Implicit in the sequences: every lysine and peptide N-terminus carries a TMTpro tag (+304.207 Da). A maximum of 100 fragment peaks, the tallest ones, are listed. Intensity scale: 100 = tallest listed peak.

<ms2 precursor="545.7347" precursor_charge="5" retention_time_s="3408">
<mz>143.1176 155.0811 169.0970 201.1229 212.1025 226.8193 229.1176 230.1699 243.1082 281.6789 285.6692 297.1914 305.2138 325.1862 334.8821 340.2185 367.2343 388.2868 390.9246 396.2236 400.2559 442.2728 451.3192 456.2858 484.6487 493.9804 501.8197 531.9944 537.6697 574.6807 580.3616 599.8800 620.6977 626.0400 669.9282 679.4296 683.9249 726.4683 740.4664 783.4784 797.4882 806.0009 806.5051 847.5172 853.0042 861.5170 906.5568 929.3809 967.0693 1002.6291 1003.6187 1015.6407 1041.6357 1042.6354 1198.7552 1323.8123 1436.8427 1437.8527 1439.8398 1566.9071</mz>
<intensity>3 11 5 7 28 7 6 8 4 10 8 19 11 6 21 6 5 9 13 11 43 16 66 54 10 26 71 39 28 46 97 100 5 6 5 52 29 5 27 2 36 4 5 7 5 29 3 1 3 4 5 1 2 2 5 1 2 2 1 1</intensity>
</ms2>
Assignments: 451.3192 -> y1 +K, 580.3616 -> y2 +E, 679.4296 -> y3 +V, 340.2185 -> y3 2+, 906.5568 -> y6 +GGI, 442.2728 -> b1 +H, 285.6692 -> b2 2+ +Q, 1002.6291 -> b3 +K, 501.8197 -> b3 2+, 334.8821 -> b3 3+, 367.2343 -> b4 3+ +P, 1198.7552 -> b5 +V, 599.8800 -> b5 2+, 400.2559 -> b5 3+, 683.9249 -> b7 2+ +PA, 456.2858 -> b7 3+, 740.4664 -> b8 2+ +L, 493.9804 -> b8 3+, 797.4882 -> b9 2+ +N, 531.9944 -> b9 3+, 861.5170 -> b10 2+ +Q, 574.6807 -> b10 3+, 626.0400 -> b12 3+ +PG, 967.0693 -> b13 2+ +G, 281.6789 -> y2-H2O 2+, 853.0042 -> b10-NH3 2+, 155.0811 -> int(PG), 169.0970 -> int(PA), 201.1229 -> int(VE-CO), 212.1025 -> int(PGG), 229.1176 -> int(VE), 243.1082 -> int(NQ), 325.1862 -> int(PGGI), 396.2236 -> int(PALN), 305.2138 -> intact tag
Best candidate: HQKPVPALNQPGGIVEK
Est. probability: 0.99
Molecular formula: C105[13C]21H209N27[15N]6O32 | Calculated monoisotopic mass: 2723.6268 Da | Bonds covered: 15 of 16 | Precursor neutral mass: 2723.637 Da | Order not fixed by the main ion series: P6-A7

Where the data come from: Proteins were proteolysed with trypsin. The experiment used Orbitrap Fusion Lumos as its mass spectrometer.